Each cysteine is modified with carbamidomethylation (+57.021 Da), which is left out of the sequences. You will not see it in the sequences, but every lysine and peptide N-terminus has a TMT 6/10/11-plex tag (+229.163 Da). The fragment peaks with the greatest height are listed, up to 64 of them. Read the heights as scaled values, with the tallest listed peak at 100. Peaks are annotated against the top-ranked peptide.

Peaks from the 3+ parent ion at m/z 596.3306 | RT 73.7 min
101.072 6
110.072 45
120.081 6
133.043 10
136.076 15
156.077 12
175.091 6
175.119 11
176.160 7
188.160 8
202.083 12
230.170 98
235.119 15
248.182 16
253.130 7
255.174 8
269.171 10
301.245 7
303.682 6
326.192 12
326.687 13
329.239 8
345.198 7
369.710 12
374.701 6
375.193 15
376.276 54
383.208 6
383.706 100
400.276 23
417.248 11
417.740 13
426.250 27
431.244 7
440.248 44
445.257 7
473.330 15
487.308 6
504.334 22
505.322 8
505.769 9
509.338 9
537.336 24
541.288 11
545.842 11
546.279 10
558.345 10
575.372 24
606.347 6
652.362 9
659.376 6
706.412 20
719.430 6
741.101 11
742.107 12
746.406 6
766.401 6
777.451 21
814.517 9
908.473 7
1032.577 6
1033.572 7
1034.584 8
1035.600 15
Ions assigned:
376.276,y_1 +K
504.334,y_2 +Q
575.372,y_3 +A
706.412,y_4 +M
777.451,y_5 +A
329.239,b_1 +V
400.276,b_2 +A
537.336,b_3 +H
269.171,b_3++
652.362,b_4 +N[+0.9840]
326.687,b_4++
766.401,b_5 +N
383.706,b_5++
440.248,b_6++ +L
505.769,b_7++ +M
541.288,b_8++ +A
487.308,y_2-NH3
558.345,y_3-NH3
345.198,y_4-NH3++
374.701,b_5-H2O++
375.193,b_5-NH3++
431.244,b_6-H2O++
301.245,a_1
509.338,a_3
101.072,imm. Q
110.072,imm. H
230.170,intact tag
Candidates, best first:
1. VAHN[+0.9840]NLMAMAQK: 0.90
2. VAHNN[+0.9840]LMAMAQK: 0.05
Positional isomers that this scan does not fully resolve.
Modified residues: deamidation on N4 | Calculated monoisotopic mass: 1785.9635 Da | Mass error: +3.6 ppm | Explained intensity: 62% | Bonds covered: 11 of 11 | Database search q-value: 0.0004 | From protein: C4a anaphylatoxin (A0ABI7YU38) | Protein positions: 1316-1327 | Residues the ladder does not order: none

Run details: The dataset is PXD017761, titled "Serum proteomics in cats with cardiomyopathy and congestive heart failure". The sample was taken from Felis catus. Sample details: material: serum. Digestion enzyme: trypsin. Spectra from Q Exactive.